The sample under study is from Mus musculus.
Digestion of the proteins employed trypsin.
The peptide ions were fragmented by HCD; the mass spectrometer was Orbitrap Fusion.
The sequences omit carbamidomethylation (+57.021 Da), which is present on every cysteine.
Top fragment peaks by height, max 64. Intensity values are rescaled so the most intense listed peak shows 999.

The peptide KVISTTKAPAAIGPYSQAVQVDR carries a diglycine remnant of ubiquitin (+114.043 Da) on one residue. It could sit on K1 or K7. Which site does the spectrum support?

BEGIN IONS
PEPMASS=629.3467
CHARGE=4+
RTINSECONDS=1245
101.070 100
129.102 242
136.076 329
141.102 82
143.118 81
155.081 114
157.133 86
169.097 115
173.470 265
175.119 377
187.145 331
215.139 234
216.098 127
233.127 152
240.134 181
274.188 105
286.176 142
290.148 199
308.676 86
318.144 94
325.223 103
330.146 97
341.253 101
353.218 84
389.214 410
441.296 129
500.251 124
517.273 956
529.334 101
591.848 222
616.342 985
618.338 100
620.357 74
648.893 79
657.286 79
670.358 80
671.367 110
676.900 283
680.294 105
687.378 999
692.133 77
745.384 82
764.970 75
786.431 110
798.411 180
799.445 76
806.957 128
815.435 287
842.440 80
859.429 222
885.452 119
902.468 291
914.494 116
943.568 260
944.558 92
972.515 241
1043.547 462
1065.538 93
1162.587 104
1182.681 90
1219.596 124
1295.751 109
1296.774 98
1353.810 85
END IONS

It sits on K7: KVISTTK(+114.04)APAAIGPYSQAVQVDR. A modification at K7 accounts for b3+ at 341.253 and b5+ at 529.334, whereas one at K1 does not.

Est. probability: 0.99
What each peak is: 175.119: y1+, 290.148: y2+, 389.214: y3+, 517.273: y4+, 616.342: y5+, 308.676: y5++, 687.378: y6+, 815.435: y7+, 902.468: y8+, 1065.538: y9+, 1162.587: y10+, 1219.596: y11+, 341.253: b3+, 529.334: b5+, 943.568: b8+, 1182.681: b11+, 591.848: b11++, 1295.751: b12+, 676.900: b13++, 806.957: b15++, 914.494: b17++, 500.251: y4-NH3+, 670.358: y6-NH3+, 798.411: y7-NH3+, 885.452: y8-NH3+, 141.102: int(AP-CO), 155.081: int(GP), 169.097: int(AP), 216.098: int(SQ), 240.134: int(APA), 318.144: int(GPY), 353.218: int(PAAI), 101.070: imm. Q, 136.076: imm. Y